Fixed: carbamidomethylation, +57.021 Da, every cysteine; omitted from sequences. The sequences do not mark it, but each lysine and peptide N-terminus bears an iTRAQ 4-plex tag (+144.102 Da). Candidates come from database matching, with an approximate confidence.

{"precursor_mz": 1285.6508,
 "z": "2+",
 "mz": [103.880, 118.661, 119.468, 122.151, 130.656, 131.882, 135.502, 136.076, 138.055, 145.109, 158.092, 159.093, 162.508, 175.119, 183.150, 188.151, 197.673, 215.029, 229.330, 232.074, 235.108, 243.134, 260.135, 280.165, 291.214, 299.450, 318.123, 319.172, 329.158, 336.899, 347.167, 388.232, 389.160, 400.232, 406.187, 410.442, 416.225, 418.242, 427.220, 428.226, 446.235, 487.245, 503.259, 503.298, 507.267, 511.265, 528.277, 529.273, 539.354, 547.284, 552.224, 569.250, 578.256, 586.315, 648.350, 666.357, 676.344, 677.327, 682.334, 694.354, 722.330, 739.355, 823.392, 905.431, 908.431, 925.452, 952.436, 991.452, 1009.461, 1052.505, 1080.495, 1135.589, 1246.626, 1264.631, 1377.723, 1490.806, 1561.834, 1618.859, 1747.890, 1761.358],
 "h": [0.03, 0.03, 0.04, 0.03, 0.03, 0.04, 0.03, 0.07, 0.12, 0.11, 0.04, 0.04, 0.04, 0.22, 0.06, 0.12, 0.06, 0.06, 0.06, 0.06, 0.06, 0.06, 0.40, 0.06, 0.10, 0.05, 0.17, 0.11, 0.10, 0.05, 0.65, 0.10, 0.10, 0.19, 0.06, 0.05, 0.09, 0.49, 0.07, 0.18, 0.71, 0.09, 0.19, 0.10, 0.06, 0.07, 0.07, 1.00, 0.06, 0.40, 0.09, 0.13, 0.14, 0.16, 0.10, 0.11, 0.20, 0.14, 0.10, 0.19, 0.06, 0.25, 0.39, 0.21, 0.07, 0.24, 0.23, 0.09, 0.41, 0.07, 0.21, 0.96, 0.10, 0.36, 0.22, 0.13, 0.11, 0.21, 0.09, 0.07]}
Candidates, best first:
1. DSVTFEEGALIEPLSVGIYACR (0.99)
Modified residues: only the fixed ones
Molecular formula: C111[13C]3H180N27[15N]O37S
Calculated mass: 2569.2856 Da
Mass error: +0.6 ppm
Explained intensity: 78%
Bond coverage: 18 of 21
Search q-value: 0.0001
Protein's organism: Mus musculus
Specificity: one end was not made by the enzyme
Residues the ladder does not order: P13-L14, S15-V16, A20-C21
Peak assignments: {"136.076": "imm(Y)", "145.109": "cleaved tag", "158.092": "y1-NH3+", "175.119": "y1+", "232.074": "int AC", "235.108": "int YA", "243.134": "int IE", "260.135": "b1+", "318.123": "y2-NH3+", "319.172": "a2+", "329.158": "b2-H2O+", "347.167": "b2+", "389.160": "y3-NH3+", "406.187": "y3+", "418.242": "a3+", "427.220": "int EPLS", "428.226": "b3-H2O+", "446.235": "b3+", "529.273": "b4-H2O+", "547.284": "b4+", "552.224": "y4-NH3+", "569.250": "y4+", "666.357": "a5+", "676.344": "b5-H2O+", "682.334": "y5+", "694.354": "b5+", "722.330": "y6-NH3+", "739.355": "y6+", "823.392": "b6+", "908.431": "y8-NH3+", "925.452": "y8+", "952.436": "b7+", "991.452": "b8-H2O+", "1009.461": "b8+", "1052.505": "a9+", "1080.495": "b9+", "1135.589": "y10+", "1246.626": "y11-H2O+", "1264.631": "y11+", "1377.723": "y12+", "1490.806": "y13+", "1561.834": "y14+", "1618.859": "y15+", "1747.890": "y16+"}

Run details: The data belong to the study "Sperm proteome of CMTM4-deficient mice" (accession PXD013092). Taxonomy: Mus musculus. Sample details: material: sperm; itraq mix: Cmtm4 knockout and wild type. Proteolysis: trypsin. Instrument | Q Exactive.